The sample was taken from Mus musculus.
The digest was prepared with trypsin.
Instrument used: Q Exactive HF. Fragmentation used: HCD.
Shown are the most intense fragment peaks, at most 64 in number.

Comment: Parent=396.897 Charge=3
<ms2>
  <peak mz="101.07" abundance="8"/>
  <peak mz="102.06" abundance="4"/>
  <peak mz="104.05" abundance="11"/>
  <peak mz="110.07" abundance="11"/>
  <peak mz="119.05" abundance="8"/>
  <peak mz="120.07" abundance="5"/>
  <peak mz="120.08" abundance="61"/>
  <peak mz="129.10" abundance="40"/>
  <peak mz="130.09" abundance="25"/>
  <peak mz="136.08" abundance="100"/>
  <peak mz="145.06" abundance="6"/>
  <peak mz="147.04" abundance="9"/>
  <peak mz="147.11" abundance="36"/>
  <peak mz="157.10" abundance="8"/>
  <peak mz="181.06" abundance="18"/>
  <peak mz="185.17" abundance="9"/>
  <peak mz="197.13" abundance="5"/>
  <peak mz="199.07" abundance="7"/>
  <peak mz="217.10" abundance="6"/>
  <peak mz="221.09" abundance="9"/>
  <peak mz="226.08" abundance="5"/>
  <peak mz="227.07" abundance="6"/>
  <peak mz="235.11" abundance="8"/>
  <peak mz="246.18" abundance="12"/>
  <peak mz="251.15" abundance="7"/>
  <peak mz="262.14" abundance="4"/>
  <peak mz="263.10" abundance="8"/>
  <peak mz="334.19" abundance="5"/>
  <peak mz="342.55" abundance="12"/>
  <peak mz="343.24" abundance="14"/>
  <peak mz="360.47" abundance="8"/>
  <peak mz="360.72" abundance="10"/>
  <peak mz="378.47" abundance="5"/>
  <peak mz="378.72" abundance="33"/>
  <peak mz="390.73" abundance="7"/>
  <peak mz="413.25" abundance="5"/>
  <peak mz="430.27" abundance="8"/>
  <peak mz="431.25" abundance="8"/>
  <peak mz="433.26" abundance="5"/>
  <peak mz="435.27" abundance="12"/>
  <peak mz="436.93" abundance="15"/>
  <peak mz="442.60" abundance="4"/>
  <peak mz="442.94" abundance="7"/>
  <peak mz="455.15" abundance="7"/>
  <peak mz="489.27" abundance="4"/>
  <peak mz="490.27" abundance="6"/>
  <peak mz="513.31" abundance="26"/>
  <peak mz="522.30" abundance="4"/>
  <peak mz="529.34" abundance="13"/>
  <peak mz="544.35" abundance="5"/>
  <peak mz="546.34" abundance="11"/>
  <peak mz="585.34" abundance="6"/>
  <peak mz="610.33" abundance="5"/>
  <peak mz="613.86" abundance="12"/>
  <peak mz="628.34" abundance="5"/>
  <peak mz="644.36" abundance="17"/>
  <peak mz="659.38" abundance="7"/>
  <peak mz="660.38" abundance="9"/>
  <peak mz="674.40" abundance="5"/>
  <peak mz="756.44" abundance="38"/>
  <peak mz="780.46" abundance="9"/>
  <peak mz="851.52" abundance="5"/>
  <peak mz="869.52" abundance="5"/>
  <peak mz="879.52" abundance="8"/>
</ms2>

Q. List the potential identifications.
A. YGVLPDRGIAK
Probability correct: 99%
Lower-ranked matches: -

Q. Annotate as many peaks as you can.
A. 129.10 [y1-H2O]; 130.09 [y1-NH3]; 136.08 [Y immonium]; 147.11 [y1]; 221.09 [b2]; 378.72 [y7++]; 435.27 [y8++]; 513.31 [y10++]; 544.35 [y5]; 610.33 [internal PDRGIA]; 659.38 [y6]; 756.44 [y7]; 851.52 [y8-H2O]; 869.52 [y8]

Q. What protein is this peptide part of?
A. Immunoglobulin-binding protein 1 (Igbp1, Q61249), residues 278 to 288.

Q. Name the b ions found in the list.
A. b2.

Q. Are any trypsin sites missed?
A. 1, C-terminal to R7.

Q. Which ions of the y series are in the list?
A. y1, y5, y6, y7, y8 and y10.